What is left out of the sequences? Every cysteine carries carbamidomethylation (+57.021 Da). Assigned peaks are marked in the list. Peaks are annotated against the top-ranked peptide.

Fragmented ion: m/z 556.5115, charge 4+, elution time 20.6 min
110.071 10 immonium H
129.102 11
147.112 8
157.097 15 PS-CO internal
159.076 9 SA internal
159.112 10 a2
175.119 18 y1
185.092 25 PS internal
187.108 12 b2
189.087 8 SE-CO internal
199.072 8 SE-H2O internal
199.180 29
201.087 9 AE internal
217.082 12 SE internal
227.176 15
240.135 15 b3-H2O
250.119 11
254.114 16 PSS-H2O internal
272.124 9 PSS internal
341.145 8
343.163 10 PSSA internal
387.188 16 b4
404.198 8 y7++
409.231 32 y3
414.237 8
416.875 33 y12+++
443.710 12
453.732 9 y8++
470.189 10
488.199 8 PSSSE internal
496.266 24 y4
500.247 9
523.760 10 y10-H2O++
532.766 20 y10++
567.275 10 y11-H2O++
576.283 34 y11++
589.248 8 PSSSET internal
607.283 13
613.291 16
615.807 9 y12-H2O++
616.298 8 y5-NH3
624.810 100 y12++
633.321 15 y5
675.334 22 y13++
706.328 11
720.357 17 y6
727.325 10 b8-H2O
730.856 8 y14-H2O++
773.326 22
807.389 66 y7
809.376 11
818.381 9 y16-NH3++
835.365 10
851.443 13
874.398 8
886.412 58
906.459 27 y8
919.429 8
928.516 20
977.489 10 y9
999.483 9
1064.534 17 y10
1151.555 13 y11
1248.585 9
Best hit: VSAEPSSSETPSSAVSSHSPHR - firm
Mods: none
Elemental formula: C90H143N29O37
Theoretical neutral mass: 2222.0200 Da
Error: -1.4 ppm
Explained intensity: 69%
Bond coverage: 14 of 21
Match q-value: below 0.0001
Species: Toxoplasma gondii

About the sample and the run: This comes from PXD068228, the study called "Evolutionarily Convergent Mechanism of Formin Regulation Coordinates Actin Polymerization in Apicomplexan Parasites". The origin of the sample is Toxoplasma gondii ME49. Proteins were cut into peptides with trypsin. Run on Orbitrap Eclipse.